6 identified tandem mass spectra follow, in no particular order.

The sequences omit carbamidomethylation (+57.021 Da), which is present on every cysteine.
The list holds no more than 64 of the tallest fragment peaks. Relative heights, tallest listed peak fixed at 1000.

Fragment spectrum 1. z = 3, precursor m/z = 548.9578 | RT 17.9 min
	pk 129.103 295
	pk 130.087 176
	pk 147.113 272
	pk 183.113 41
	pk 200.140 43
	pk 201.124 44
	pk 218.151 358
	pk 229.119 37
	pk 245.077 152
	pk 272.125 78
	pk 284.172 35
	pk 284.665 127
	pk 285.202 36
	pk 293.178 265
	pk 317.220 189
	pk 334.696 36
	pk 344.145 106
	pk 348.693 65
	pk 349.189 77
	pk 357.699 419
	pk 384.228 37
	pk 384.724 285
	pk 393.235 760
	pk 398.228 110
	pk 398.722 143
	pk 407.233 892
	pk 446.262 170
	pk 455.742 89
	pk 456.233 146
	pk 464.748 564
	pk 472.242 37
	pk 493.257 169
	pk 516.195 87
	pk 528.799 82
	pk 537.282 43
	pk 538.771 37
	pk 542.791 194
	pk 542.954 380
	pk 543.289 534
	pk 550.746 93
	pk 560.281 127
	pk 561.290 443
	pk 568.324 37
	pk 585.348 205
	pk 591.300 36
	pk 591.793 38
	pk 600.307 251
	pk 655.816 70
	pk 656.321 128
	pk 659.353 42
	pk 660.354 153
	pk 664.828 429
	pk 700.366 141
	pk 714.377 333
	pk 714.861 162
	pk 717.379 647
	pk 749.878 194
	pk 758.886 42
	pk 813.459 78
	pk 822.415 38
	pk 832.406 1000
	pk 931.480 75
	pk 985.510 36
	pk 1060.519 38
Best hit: KRKGDEVDGVDEVAK - near certain, 99%
Error: +2.3 ppm
Annotated peaks:
129.103: y1-H2O
130.087: y1-NH3
147.113: y1
200.140: y2-H2O
201.124: y2-NH3
218.151: y2
229.119: internal EV
245.077: internal DE
272.125: internal VDG
284.172: b5-H2O^2
284.665: b5-NH3^2
285.202: b2
293.178: b5^2
317.220: y3
344.145: internal DEV
348.693: b6-H2O^2
349.189: b6-NH3^2
357.699: b6^2
398.228: b7-H2O^2
398.722: b7-NH3^2
407.233: b7^2
446.262: y4
455.742: b8-H2O^2
456.233: b8-NH3^2
464.748: b8^2
493.257: b9^2
542.791: b10^2
542.954: precursor-H2O^3
543.289: precursor-H2O^3 M+1
561.290: y5
568.324: b5-NH3
585.348: b5
591.300: b11-H2O^2
591.793: b11-NH3^2
600.307: b11^2
655.816: b12-H2O^2
660.354: y6
664.828: b12^2
717.379: y7
749.878: b14^2
758.886: y14^2
813.459: b7
832.406: y8
931.480: y9
985.510: b9
1060.519: y10

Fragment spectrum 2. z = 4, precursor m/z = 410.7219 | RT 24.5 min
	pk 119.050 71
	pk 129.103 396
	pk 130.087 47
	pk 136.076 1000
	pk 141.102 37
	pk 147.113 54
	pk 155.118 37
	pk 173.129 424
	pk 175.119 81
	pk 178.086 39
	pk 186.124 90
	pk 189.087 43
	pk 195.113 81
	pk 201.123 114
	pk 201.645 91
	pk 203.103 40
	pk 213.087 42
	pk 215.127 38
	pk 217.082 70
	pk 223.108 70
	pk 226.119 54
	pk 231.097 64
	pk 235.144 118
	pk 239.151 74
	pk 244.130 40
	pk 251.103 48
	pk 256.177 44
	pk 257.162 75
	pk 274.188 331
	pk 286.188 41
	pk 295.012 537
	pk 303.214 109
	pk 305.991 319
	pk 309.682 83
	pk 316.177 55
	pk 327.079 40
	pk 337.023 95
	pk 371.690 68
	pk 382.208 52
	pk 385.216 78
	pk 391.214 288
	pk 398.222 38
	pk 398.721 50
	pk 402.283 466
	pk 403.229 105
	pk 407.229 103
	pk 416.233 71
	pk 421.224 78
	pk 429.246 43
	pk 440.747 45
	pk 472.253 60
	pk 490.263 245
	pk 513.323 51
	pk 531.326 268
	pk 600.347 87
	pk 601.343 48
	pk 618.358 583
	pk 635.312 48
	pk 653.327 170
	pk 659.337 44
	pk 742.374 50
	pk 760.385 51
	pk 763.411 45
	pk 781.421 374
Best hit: GKKDTETVYSEVRK - near certain, 99%
Error: +0.5 ppm
Annotated peaks:
129.103: y1-H2O
130.087: y1-NH3
136.076: immonium Y
147.113: y1
173.129: internal TV-CO
186.124: b2
189.087: internal DT-CO
201.123: internal TV
201.645: y3^2
203.103: internal TE-CO
213.087: internal TE-H2O
215.127: b4^2
217.082: internal DT
223.108: internal YS-CO
231.097: internal TE
244.130: internal KD
251.103: internal YS
256.177: internal VR
257.162: y4-H2O^2
286.188: y2-NH3
303.214: y2
309.682: y5^2
371.690: b7-H2O^2
382.208: y6-H2O^2
391.214: y6^2
402.283: y3
421.224: b8-H2O^2
429.246: b4
440.747: y7^2
472.253: internal SEVR
531.326: y4
600.347: y5-H2O
618.358: y5
659.337: b6
742.374: b7-H2O
760.385: b7
763.411: y6-H2O
781.421: y6

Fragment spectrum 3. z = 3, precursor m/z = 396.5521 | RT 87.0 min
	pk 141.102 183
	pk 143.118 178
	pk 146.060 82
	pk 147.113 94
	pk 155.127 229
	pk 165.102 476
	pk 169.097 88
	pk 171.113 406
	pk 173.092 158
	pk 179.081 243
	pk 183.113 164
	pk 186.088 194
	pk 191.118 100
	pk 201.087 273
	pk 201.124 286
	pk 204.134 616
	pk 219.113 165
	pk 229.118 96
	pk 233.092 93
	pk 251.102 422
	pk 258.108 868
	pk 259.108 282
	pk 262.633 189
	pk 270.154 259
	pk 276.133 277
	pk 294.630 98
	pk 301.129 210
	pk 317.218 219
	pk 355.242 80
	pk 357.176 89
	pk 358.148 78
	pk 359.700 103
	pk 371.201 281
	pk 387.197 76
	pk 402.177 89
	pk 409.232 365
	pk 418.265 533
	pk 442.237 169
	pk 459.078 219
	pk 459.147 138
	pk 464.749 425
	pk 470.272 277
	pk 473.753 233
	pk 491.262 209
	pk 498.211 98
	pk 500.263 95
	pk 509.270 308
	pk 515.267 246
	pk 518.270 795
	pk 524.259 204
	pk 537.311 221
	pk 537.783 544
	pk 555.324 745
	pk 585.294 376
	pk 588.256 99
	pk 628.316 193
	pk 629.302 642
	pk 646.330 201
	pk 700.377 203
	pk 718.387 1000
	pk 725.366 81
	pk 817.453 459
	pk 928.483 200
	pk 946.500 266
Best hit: LGAEVYHTLKG - near certain, 99%
Error: -0.1 ppm
Annotated peaks:
143.118: a2
171.113: b2
173.092: internal AE-CO
201.087: internal AE
201.124: y4-NH3^2
204.134: y2
229.118: internal EV
258.108: internal GAE
301.129: internal YH
317.218: y3
357.176: internal GAEV
359.700: y6^2
402.177: internal YHT
409.232: y7^2
418.265: y4
464.749: y8-H2O^2
473.753: y8^2
500.263: y9-H2O^2
509.270: y9^2
537.311: y5-H2O
537.783: y10^2
555.324: y5
700.377: y6-H2O
718.387: y6
817.453: y7
928.483: y8-H2O
946.500: y8

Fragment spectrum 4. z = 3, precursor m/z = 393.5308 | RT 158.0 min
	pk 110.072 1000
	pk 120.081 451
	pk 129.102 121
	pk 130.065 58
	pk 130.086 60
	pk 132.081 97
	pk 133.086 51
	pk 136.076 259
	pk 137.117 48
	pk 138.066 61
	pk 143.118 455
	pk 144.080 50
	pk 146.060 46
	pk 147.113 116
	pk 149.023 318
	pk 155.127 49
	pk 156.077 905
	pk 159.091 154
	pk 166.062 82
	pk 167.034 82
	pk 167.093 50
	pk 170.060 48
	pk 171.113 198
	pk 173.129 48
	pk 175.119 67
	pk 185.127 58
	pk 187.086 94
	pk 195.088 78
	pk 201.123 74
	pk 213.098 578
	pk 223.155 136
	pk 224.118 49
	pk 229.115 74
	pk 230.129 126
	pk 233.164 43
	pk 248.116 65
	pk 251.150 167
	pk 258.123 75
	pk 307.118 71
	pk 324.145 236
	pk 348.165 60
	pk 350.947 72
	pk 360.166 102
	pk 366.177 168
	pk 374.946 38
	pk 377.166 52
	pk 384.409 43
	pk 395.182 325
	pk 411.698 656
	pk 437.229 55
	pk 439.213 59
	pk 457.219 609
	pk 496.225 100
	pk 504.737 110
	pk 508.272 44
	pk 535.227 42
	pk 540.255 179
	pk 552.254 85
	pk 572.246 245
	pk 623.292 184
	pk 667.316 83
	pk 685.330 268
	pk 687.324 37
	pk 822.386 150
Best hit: VAWHIDPFGH - near certain, 99%
Error: +3.1 ppm
Annotated peaks:
110.072: immonium H
120.081: immonium F
138.066: y1-H2O
143.118: a2
156.077: y1
159.091: immonium W
171.113: b2
195.088: y2-H2O
213.098: y2
223.155: internal HI-CO
229.115: y4^2
230.129: internal AW-CO
251.150: internal HI
258.123: internal AW
324.145: internal WH
360.166: y3
366.177: internal HID
395.182: internal AWH
411.698: y7^2
437.229: internal WHI
457.219: y4
504.737: y8^2
540.255: y9^2
552.254: internal WHID
572.246: y5
667.316: y6-H2O
685.330: y6
822.386: y7

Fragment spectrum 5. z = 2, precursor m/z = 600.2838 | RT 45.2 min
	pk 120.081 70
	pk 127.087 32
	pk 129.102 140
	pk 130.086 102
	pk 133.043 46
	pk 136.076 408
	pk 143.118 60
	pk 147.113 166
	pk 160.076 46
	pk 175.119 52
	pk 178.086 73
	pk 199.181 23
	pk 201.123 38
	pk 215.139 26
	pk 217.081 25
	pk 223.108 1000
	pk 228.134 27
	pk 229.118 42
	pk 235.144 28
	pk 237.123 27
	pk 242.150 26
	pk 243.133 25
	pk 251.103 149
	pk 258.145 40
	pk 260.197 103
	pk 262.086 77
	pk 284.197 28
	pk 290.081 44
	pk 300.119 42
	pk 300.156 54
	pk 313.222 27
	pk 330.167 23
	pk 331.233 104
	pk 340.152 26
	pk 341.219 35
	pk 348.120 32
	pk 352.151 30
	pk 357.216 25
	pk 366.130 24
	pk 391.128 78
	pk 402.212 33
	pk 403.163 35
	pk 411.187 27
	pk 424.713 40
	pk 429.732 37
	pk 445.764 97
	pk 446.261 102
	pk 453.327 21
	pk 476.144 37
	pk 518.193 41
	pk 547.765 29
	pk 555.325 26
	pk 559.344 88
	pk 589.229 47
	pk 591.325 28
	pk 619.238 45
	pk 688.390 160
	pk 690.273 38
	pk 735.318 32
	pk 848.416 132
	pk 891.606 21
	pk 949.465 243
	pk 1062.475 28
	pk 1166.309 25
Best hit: SYTCEIDALK - near certain, 99%
Error: -0.8 ppm
Annotated peaks:
129.102: y1-H2O
130.086: y1-NH3
133.043: immonium C(cam)
136.076: immonium Y
147.113: y1
201.123: internal ID-CO
215.139: internal EI-CO
223.108: a2
229.118: internal ID
243.133: internal EI
251.103: b2
260.197: y2
262.086: internal TC
290.081: internal CE
300.156: internal IDA
313.222: y3-H2O
331.233: y3
352.151: b3
391.128: internal TCE
403.163: internal CEI
424.713: y7^2
446.261: y4
518.193: internal CEID
547.765: y9-H2O^2
559.344: y5
688.390: y6
848.416: y7
949.465: y8

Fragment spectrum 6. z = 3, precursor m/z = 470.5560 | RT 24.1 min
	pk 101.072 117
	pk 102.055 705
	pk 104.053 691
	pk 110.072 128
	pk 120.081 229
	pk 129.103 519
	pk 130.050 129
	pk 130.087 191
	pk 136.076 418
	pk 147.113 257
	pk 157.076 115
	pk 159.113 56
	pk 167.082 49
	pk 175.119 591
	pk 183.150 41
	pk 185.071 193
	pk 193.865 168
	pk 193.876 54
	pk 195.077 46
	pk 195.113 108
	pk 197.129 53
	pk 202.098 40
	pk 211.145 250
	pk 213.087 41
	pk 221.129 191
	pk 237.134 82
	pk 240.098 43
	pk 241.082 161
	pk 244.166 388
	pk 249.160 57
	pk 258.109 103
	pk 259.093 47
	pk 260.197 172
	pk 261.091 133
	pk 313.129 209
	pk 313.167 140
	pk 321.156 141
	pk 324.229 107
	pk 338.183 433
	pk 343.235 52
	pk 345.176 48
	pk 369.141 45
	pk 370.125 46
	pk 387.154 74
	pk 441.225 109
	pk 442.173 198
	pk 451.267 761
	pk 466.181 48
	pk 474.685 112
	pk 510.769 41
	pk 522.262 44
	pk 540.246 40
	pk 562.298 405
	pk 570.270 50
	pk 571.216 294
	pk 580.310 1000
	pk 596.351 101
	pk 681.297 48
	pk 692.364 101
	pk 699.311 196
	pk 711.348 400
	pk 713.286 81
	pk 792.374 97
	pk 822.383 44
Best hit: ERFHQ(deam)MEIYR - very likely, 85%
Error: -6.8 ppm
Annotated peaks:
102.055: a1
104.053: immonium M
110.072: immonium H
120.081: immonium F
136.076: immonium Y
175.119: y1
261.091: internal Q(deam)M
321.156: y2-NH3
338.183: y2
451.267: y3
562.298: y4-H2O
580.310: y4
711.348: y5
822.383: y6-H2O

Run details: The origin of the sample is Homo sapiens. Tandem mass spectra were obtained by HCD.